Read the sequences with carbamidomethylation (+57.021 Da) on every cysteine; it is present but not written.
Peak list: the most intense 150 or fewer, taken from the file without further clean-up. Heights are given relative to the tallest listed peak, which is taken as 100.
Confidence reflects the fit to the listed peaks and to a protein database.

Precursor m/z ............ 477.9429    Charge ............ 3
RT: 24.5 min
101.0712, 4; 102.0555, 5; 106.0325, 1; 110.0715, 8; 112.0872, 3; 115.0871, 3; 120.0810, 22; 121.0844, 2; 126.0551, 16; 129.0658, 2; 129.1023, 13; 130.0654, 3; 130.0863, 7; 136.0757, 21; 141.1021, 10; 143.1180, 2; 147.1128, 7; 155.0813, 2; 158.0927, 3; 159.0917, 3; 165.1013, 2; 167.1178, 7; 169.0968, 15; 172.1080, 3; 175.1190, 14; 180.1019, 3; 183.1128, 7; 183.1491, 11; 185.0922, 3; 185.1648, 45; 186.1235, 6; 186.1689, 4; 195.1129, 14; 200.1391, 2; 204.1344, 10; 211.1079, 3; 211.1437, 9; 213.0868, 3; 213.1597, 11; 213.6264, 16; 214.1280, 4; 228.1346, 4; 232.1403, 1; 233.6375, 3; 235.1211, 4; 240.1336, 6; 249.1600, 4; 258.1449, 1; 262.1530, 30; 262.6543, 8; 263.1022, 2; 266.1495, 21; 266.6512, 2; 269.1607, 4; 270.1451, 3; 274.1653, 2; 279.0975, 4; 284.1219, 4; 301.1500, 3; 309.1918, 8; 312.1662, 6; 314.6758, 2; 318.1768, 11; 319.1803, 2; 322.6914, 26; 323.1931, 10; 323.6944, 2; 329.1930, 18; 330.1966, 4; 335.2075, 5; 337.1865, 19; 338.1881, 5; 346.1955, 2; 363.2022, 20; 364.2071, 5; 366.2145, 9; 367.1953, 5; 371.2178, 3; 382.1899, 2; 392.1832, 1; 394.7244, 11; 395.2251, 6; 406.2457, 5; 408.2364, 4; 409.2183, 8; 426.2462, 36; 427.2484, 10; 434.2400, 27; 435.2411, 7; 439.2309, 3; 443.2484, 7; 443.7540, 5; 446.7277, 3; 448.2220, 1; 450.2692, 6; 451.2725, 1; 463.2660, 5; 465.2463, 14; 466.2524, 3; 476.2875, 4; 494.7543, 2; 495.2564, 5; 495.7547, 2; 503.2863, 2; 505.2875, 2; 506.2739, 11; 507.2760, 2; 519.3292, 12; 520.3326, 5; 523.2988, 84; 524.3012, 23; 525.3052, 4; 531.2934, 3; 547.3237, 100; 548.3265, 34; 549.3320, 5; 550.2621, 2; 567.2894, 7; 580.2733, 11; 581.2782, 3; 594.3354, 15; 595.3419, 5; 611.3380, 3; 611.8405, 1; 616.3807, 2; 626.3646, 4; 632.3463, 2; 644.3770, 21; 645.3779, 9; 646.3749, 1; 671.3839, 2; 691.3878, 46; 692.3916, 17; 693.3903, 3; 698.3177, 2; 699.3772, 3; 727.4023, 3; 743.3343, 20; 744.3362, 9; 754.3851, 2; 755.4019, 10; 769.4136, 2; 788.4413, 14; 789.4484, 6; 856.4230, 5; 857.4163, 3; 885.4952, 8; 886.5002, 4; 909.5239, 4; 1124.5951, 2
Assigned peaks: no assignments
Assignment: none found
Observed mass: 1430.807 Da

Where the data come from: The protease used was trypsin. Fragmentation was carried out by HCD, with Q Exactive HF as the instrument.